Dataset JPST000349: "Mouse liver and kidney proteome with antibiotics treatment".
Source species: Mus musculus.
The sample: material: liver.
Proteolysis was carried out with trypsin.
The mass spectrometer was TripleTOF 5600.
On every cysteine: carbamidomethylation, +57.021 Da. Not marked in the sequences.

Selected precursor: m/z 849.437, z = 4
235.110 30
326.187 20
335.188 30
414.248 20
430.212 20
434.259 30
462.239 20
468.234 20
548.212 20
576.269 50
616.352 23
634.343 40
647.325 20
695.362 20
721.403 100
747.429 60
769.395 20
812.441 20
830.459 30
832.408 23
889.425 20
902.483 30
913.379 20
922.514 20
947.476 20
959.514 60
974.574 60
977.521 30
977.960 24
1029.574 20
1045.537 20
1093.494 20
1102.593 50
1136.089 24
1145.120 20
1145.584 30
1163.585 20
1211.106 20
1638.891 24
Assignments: 335.188 = y3, 434.259 = y4, 634.343 = y6, 747.429 = y7, 974.574 = y9, 1102.593 = y10, 721.403 = y13++, 959.514 = y17++, 830.459 = b8, 977.521 = b9, 1163.585 = b11, 1211.106 = b22++, 1638.891 = y15-NH3, 1136.089 = y21-H2O++, 812.441 = b8-H2O, 1145.584 = b11-H2O
Proposed peptides:
1) GTMLGKIEFEGQSVDFVDPNKQNLIAEVSTK - fairly high
Modified residues: none
Source protein: Carbamoyl-phosphate synthase [ammonia], mitochondrial (Cps1, Q8C196)
Residues: 177-207
Precursor neutral mass: 3393.719 Da
Order not shown by the fragments: G1-E8, E10-G11, Q12-V14, D15-D18, P19-K21, N23-L24, A26-E27, S29-K31